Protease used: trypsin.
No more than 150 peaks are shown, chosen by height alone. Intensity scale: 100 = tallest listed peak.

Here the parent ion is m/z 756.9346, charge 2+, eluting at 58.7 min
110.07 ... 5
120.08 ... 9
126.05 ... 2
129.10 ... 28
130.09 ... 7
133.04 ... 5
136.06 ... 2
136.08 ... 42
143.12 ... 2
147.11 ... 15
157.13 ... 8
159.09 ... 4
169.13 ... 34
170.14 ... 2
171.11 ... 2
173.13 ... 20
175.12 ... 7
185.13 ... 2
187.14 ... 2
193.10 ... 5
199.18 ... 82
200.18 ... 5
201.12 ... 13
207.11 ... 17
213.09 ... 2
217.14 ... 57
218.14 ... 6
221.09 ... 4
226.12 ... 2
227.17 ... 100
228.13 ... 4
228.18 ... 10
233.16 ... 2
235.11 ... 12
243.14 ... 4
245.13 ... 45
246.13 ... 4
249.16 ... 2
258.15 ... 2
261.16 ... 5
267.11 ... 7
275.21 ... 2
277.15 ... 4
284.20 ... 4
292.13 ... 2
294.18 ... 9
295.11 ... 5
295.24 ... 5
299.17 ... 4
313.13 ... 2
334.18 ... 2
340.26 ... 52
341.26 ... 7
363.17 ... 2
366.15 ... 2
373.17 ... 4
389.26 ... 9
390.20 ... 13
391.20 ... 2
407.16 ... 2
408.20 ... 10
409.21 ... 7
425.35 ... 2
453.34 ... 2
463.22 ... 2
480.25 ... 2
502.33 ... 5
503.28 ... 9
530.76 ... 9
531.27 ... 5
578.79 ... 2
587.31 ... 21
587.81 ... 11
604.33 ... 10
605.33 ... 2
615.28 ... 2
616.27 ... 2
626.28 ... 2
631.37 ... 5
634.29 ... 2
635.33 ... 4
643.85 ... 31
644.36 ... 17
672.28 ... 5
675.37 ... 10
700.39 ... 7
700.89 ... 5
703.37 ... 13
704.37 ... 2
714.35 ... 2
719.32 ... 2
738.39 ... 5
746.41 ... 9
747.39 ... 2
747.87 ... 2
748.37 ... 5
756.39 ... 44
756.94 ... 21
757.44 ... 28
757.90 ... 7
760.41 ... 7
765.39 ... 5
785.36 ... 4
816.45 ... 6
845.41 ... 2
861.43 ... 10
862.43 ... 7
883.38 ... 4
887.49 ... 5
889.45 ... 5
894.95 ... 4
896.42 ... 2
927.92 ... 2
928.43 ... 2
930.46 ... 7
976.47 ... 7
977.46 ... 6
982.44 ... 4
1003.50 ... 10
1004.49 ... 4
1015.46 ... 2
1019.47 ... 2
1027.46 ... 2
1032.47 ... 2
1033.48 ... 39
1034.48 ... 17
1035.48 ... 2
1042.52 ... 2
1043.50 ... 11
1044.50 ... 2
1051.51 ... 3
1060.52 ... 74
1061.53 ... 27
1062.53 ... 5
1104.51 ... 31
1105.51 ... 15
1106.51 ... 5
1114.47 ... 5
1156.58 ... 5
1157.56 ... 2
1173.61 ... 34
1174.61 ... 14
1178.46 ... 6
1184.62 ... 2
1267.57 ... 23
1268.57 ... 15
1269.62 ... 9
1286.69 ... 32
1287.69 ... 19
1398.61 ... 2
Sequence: IILIGNEEEINKK
Confidence in the match: 99%
Molecular formula: C67H117N17O22
Bonds covered: 11 of 12
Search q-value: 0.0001
Order not fixed by the main ion series: I10-N11
Interpreted peaks:
227.17 → b2
199.18 → a2
1060.52 → y9
340.26 → b3
1173.61 → y10
1286.69 → y11
643.85 → y11 2+
129.10 → y1-H2O
1061.53 → y9 isotope
587.31 → y10 2+
1287.69 → y11 isotope
644.36 → y11 2+ isotope
147.11 → y1
1174.61 → y10 isotope
1043.50 → y9-NH3
587.81 → y10 2+ isotope
1003.50 → y8
675.37 → b12-NH3 2+
228.18 → b2 isotope
530.76 → y9 2+
130.09 → y1-NH3
700.39 → y12 2+
341.26 → b3 isotope
760.41 → y6
1062.53 → y9 2nd isotope
1156.58 → y10-NH3
631.37 → y5
700.89 → y12 2+ isotope
531.27 → y9 2+ isotope
889.45 → y7
502.33 → y4
200.18 → a2 isotope
635.33 → y11-NH3 2+
228.13 → internal-IN
243.14 → internal-NK
284.20 → internal-LIG
171.11 → internal-IG
143.12 → internal-IG-CO
425.35 → a4
275.21 → y2
1042.52 → y9-H2O
578.79 → y10-NH3 2+
1044.50 → y9-NH3 isotope
453.34 → b4